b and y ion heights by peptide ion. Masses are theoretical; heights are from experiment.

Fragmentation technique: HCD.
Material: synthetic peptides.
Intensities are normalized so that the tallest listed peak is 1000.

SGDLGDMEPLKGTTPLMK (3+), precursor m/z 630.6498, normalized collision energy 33
145.061 : 290 b2
147.113 : 130 y1
260.088 : 1000 b3
278.153 : 160 y2
373.172 : 40 b4
391.237 : 10 y3
430.193 : 20 b5
438.255 : 50 y8++
488.290 : 160 y4
494.797 : 10 y9++
543.323 : 320 y10++
589.338 : 30 y5
607.844 : 40 y11++
673.365 : 180 y12++
690.385 : 10 y6
730.878 : 120 y13++
747.407 : 190 y7
759.389 : 780 y14++
815.931 : 180 y15++
873.444 : 100 y16++
875.502 : 90 y8
901.955 : 50 y17++
988.586 : 20 y9
1085.639 : 220 y10
1214.681 : 20 y11

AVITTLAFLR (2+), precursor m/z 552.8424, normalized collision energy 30
171.113 : 420 b2
175.119 : 50 y1
284.197 : 150 b3
288.203 : 40 y2
360.724 : 10 y6++
385.245 : 80 b4
411.248 : 20 y7++
435.271 : 120 y3
467.790 : 40 y8++
486.292 : 20 b5
506.309 : 370 y4
619.393 : 280 y5
720.440 : 560 y6
821.488 : 1000 y7
934.572 : 600 y8

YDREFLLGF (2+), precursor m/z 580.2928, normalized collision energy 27
166.086 : 510 y1
223.108 : 620 y2
336.192 : 110 y3
412.701 : 60 b6++
435.199 : 30 b3
449.276 : 10 y4
469.243 : 20 b7++
564.241 : 50 b4
711.310 : 340 b5
824.394 : 1000 b6
937.478 : 940 b7
994.499 : 390 b8